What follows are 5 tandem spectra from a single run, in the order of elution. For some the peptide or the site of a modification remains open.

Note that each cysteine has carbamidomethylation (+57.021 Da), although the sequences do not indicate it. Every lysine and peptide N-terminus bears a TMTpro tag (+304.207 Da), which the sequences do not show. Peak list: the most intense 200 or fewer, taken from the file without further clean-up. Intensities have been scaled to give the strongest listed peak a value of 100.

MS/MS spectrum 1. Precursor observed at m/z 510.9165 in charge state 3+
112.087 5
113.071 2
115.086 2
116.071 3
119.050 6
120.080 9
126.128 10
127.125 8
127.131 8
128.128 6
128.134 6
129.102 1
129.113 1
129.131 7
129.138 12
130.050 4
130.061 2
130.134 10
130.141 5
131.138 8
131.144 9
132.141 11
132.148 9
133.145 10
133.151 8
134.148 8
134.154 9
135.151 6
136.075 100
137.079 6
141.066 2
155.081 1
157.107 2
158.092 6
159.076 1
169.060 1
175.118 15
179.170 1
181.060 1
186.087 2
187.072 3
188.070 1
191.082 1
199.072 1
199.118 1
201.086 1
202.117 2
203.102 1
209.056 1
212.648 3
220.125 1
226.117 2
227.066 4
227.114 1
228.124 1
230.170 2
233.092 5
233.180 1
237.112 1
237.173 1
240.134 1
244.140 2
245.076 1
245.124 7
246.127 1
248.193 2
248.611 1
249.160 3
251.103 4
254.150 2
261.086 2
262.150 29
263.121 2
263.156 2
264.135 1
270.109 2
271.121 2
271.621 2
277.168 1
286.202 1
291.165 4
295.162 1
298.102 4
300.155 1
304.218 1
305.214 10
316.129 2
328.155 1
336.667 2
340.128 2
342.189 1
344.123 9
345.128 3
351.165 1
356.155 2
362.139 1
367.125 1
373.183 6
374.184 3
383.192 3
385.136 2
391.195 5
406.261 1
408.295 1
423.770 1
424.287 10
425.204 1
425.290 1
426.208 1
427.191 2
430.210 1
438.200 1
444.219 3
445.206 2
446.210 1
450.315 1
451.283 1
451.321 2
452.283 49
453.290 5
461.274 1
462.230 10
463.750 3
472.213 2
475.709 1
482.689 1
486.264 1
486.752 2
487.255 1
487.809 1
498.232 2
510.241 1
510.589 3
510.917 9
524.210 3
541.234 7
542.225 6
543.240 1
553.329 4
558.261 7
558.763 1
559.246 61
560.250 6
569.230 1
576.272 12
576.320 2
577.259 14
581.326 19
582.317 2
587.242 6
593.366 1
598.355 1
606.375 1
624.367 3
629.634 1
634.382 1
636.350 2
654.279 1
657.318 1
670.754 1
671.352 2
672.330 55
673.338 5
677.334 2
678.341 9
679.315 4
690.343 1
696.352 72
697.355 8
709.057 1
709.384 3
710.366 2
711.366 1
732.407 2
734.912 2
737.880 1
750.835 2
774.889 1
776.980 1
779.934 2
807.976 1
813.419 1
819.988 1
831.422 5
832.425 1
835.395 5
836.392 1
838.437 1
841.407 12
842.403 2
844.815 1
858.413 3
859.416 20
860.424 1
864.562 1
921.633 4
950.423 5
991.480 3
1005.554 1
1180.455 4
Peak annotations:
112.087	immonium R-NH3
120.080	immonium F
126.128	reporter
127.125	reporter
127.131	reporter
128.128	reporter
128.134	reporter
129.113	immonium R
129.131	reporter
129.138	reporter
130.134	reporter
130.141	reporter
131.138	reporter
131.144	reporter
132.141	reporter
132.148	reporter
133.145	reporter
133.151	reporter
134.148	reporter
134.154	reporter
135.151	reporter
136.075	immonium Y
137.079	immonium Y isotope
141.066	internal N[Ammonia-loss]A-CO
157.107	y1-H2O+
158.092	y1-NH3+
169.060	internal N[Ammonia-loss]A
175.118	y1+
201.086	internal AE
227.066	internal ED-H2O
244.140	y2-H2O+
245.076	internal ED
245.124	y2-NH3+
246.127	y2-NH3+ isotope
262.150	y2+
263.156	y2+ isotope
271.121	y5-H2O++
298.102	internal N[Ammonia-loss]AE
305.214	intact tag
328.155	y6-NH3++
336.667	y6++
373.183	y3-H2O+
374.184	y3-H2O+ isotope
385.136	internal N[Ammonia-loss]AES
391.195	y3+
424.287	a1+
425.290	a1+ isotope
444.219	y4-H2O+
445.206	y4-NH3+
446.210	y4-NH3+ isotope
452.283	b1+
453.290	b1+ isotope
462.230	y4+
475.709	y8++
510.917	prec+++
541.234	y5-H2O+
542.225	y5-NH3+
553.329	a2+
559.246	y5+
560.250	y5+ isotope
581.326	b2+
672.330	y6+
673.338	y6+ isotope
678.341	b3-H2O+
696.352	b3+
697.355	b3+ isotope
831.422	a4+
832.425	a4+ isotope
835.395	y7+
836.392	y7+ isotope
841.407	b4-H2O+
842.403	b4-H2O+ isotope
859.416	b4+
860.424	b4+ isotope
950.423	y8+
Peptide call: FEDYLN[Ammonia-loss]AESR
Estimated confidence: more likely than not
Other possibilities: -

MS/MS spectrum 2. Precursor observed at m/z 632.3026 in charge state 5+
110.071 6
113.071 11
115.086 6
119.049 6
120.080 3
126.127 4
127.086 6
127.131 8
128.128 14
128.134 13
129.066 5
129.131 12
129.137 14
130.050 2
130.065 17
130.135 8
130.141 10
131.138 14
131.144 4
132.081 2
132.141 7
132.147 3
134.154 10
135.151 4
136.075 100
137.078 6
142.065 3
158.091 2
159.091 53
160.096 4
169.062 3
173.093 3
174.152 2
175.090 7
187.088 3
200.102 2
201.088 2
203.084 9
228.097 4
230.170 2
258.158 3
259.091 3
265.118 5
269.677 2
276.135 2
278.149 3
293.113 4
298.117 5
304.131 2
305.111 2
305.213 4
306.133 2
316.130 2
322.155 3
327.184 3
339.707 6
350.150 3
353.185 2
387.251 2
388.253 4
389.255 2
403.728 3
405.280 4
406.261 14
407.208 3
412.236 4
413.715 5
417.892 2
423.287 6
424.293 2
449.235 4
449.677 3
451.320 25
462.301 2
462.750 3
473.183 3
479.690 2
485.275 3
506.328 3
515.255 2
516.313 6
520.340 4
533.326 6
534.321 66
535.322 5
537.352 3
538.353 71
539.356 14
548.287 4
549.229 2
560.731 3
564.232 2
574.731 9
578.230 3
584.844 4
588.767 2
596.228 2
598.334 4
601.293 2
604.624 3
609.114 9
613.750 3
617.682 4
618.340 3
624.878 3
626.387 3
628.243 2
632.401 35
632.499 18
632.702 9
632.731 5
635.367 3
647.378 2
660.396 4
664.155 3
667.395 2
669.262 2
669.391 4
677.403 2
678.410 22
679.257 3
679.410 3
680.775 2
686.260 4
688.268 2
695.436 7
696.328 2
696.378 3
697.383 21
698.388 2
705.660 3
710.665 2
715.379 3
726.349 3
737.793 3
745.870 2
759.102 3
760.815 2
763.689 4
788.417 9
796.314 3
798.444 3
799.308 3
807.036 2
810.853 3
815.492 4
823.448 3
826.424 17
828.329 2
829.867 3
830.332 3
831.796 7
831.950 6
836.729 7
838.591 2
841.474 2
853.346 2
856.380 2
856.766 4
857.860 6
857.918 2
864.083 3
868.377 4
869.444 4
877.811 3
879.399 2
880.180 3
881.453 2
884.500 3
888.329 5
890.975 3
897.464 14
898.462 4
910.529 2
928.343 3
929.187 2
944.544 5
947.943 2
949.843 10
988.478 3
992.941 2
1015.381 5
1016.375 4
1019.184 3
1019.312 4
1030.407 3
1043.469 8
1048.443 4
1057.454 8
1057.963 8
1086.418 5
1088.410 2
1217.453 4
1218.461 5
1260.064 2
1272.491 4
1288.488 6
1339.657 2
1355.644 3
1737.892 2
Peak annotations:
110.071	immonium H
126.127	reporter
127.131	reporter
128.128	reporter
128.134	reporter
129.131	reporter
129.137	reporter
130.135	reporter
130.141	reporter
131.138	reporter
131.144	reporter
132.141	reporter
132.147	reporter
134.154	reporter
135.151	reporter
136.075	immonium Y
137.078	immonium Y isotope
159.091	immonium W
160.096	immonium W isotope
173.093	internal EA-CO
175.090	internal AM-CO
201.088	internal EA
203.084	internal AM
259.091	internal EE
265.118	internal YE-CO
269.677	y2++
293.113	internal YE
298.117	internal EW-H2O
305.213	intact tag
316.130	internal EW
322.155	internal WY-CO
350.150	internal WY
406.261	b1+
451.320	y1+
506.328	a2+
516.313	b2-H2O+
520.340	y2-H2O+
534.321	b2+
535.322	b2+ isotope
538.353	y2+
539.356	y2+ isotope
669.391	a3+
697.383	b3+
698.388	b3+ isotope
710.665	y15+++
826.424	b4+
897.464	b5+
898.462	b5+ isotope
Peptide call: TQYEAMASSN[Deamidated]MHEAEEWYRSK
Estimated confidence: more likely than not
Other possibilities: -

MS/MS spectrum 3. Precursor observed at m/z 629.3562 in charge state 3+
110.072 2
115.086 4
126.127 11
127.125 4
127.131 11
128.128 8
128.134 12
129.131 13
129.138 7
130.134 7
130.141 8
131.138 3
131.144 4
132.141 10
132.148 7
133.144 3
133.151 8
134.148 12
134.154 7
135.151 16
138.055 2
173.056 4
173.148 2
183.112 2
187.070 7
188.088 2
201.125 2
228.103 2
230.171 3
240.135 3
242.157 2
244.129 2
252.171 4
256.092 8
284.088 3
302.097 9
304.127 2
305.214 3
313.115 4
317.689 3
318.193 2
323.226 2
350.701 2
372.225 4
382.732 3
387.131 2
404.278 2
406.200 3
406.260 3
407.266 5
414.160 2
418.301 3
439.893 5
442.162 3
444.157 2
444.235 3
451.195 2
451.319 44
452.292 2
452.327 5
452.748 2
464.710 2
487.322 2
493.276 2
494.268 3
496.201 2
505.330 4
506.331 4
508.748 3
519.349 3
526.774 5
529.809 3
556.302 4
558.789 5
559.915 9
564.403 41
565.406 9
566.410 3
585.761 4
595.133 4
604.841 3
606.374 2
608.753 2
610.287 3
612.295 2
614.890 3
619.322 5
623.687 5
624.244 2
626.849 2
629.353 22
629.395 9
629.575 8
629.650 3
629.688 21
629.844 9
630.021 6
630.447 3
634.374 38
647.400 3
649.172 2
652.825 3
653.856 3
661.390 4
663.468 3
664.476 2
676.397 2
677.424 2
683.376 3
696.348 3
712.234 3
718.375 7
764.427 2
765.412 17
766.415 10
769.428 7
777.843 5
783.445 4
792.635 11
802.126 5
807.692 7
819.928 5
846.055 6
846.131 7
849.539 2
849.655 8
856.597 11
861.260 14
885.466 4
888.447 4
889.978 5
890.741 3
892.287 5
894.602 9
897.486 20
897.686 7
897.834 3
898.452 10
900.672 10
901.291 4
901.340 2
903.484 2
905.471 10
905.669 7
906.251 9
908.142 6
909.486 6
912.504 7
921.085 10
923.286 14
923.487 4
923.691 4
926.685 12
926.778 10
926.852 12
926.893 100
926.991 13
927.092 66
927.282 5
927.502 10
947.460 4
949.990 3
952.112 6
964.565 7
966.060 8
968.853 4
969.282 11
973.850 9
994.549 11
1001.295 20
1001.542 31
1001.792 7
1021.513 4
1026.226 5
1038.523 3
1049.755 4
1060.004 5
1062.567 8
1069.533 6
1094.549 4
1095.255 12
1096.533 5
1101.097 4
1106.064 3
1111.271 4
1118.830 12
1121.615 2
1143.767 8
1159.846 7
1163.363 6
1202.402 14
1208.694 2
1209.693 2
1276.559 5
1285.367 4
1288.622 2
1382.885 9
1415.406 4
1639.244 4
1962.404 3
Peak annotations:
126.127	reporter
127.125	reporter
127.131	reporter
128.128	reporter
128.134	reporter
129.131	reporter
129.138	reporter
130.134	reporter
130.141	reporter
131.138	reporter
131.144	reporter
132.141	reporter
132.148	reporter
133.144	reporter
133.151	reporter
134.148	reporter
134.154	reporter
135.151	reporter
305.214	intact tag
406.260	b1+
451.319	y1+
452.327	y1+ isotope
452.748	b5-H2O++
487.322	b2-H2O+
494.268	y10+++
505.330	b2+
564.403	y2+
565.406	y2+ isotope
566.410	y2+ 2nd isotope
606.374	a3+
612.295	b8++
623.687	prec-NH3+++
626.849	y8++
629.353	prec+++
634.374	b3+
652.825	b9-H2O++
663.468	y3+
664.476	y3+ isotope
718.375	b10++
765.412	b4+
766.415	b4+ isotope
849.539	y5+
905.471	b5-NH3+
964.565	y6+
1094.549	b7+
Peptide call: TVEMR[Deamidated]DGEVIK
Estimated confidence: highly likely
Other possibilities: -
Cleavages seen: 10 of 10
Order not shown by the fragments: none

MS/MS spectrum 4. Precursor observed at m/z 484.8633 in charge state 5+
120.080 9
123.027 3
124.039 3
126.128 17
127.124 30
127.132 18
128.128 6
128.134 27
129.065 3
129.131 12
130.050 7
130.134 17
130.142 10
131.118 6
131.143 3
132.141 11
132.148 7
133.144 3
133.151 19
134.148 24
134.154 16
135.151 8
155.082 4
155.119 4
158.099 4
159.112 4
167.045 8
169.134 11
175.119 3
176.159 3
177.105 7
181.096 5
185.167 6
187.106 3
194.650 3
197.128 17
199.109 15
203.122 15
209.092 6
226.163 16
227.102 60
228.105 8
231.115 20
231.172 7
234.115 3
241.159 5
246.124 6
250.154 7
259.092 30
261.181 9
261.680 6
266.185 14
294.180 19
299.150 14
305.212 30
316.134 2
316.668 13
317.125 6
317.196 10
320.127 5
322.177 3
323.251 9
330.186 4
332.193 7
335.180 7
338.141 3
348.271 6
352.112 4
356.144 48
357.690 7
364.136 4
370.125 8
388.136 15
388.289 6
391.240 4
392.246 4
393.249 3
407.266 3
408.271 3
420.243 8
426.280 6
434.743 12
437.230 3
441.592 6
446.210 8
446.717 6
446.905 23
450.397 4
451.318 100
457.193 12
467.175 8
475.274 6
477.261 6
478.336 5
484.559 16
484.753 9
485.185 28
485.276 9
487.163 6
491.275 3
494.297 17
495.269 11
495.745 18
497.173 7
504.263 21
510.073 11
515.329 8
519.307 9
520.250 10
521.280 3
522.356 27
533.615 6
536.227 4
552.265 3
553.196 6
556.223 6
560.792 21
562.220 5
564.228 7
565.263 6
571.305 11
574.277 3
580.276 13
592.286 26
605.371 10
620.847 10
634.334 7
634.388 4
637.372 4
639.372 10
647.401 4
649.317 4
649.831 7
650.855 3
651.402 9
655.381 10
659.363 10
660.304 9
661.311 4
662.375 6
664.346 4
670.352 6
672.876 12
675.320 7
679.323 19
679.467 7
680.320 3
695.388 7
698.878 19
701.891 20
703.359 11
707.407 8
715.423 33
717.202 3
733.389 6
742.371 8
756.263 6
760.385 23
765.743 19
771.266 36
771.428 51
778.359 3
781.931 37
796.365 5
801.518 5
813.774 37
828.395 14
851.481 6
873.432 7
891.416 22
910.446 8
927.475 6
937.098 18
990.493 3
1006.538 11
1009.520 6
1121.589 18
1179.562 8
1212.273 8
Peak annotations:
126.128	reporter
127.124	reporter
127.132	reporter
128.128	reporter
128.134	reporter
129.131	reporter
130.134	reporter
130.142	reporter
131.143	reporter
132.141	reporter
132.148	reporter
133.144	reporter
133.151	reporter
134.148	reporter
134.154	reporter
135.151	reporter
226.163	y1++
305.212	intact tag
317.196	y3-H2O++
330.186	internal VMV
356.144	internal PEE
370.125	internal EEE-H2O
388.136	internal EEE
420.243	b1+
451.318	y1+
477.261	b2+
485.185	internal PEEE
522.356	y2+
556.223	internal PEEEA
574.277	b3-H2O+
592.286	b3+
650.855	y9-NH3++
651.402	y3+
659.363	y9++
742.371	b5-H2O+
760.385	b5+
891.416	b6+
990.493	b7+
1006.538	y6+
Peptide call: DGDS[Dehydrated]VMVLPTIPEEEAK
Estimated confidence: about even
Other possibilities: -

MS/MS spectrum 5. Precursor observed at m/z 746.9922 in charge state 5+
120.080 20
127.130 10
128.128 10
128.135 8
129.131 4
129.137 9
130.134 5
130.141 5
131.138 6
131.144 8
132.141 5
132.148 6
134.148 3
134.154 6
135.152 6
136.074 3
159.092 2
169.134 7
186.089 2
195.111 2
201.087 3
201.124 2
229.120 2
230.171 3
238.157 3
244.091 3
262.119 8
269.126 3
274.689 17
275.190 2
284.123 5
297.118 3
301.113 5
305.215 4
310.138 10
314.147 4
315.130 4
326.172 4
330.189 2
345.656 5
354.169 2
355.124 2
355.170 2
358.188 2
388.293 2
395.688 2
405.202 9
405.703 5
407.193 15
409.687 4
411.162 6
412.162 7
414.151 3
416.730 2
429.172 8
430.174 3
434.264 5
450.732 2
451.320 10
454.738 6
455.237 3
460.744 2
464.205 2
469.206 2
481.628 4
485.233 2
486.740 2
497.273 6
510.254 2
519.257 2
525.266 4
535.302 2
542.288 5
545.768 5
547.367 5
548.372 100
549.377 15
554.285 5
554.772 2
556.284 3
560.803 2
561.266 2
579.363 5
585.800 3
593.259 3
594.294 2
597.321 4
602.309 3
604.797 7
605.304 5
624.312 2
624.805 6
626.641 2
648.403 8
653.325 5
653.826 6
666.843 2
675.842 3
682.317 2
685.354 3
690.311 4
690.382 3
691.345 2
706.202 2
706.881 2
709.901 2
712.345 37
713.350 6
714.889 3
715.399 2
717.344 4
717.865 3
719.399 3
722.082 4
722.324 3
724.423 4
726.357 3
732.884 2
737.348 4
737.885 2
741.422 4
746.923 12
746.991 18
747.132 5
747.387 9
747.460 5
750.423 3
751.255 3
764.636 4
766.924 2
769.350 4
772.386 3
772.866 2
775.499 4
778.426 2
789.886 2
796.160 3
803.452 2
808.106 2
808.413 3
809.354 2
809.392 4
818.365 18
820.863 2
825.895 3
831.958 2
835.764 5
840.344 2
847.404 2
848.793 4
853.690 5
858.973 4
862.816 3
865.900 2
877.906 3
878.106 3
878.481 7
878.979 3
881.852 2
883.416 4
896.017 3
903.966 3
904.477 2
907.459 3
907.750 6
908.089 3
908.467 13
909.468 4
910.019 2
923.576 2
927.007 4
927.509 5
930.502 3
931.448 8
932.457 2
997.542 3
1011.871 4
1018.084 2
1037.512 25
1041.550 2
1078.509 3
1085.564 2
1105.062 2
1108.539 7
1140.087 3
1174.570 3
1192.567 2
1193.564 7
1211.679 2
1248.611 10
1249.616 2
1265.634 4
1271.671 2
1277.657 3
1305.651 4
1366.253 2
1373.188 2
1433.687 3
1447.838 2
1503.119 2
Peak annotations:
120.080	immonium F
127.130	reporter
128.128	reporter
128.135	reporter
129.131	reporter
129.137	reporter
130.134	reporter
130.141	reporter
131.138	reporter
131.144	reporter
132.141	reporter
132.148	reporter
134.148	reporter
134.154	reporter
135.152	reporter
136.074	immonium Y
186.089	internal GQ
195.111	internal PP
201.087	internal EA
201.124	internal VE-CO
229.120	internal VE
244.091	internal QD
262.119	internal FN
274.689	y2++
275.190	y2++ isotope
284.123	internal PGE
301.113	internal GQD
305.215	intact tag
310.138	internal PPD
315.130	internal Q[Deamidated]GQ
326.172	internal PVE
407.193	internal PPPD
451.320	y1+
525.266	internal PGEQI
548.372	y2+
549.377	y2+ isotope
561.266	internal PPPDPG
593.259	internal PPDPGE
597.321	b2+
624.312	b8-NH3++
712.345	b3+
713.350	b3+ isotope
717.344	b10-NH3++
775.499	y4+
789.886	b11++
809.392	b4+
847.404	b12++
878.481	y13++
878.979	y13++ isotope
908.467	b5+
909.468	b5+ isotope
927.007	y14++
927.509	y14++ isotope
1037.512	b6+
1108.539	b7+
1433.687	b10-NH3+
Peptide call: EYDPVEARQ[Deamidated]GQDAIPPPDPGEQIFNLPK selected as M+1
Estimated confidence: about even
Other possibilities: EYDPVEARQGQ[Deamidated]DAIPPPDPGEQIFNLPK selected as M+1 (less likely); EYDPVEARQGQDAIPPPDPGEQIFNLPK selected as M+2 (less likely)
Deamidation and a 13C precursor both add about 1 Da.

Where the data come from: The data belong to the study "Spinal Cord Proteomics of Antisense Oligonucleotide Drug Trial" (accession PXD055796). The sample was prepared from Homo sapiens. Sample details: run type: fraction series; material: spinal cord tissue; extract: high-pH reversed-phase peptide fraction; fraction: 60. Digestion enzyme: trypsin. Precursors were fragmented using HCD; instrument: Orbitrap Astral.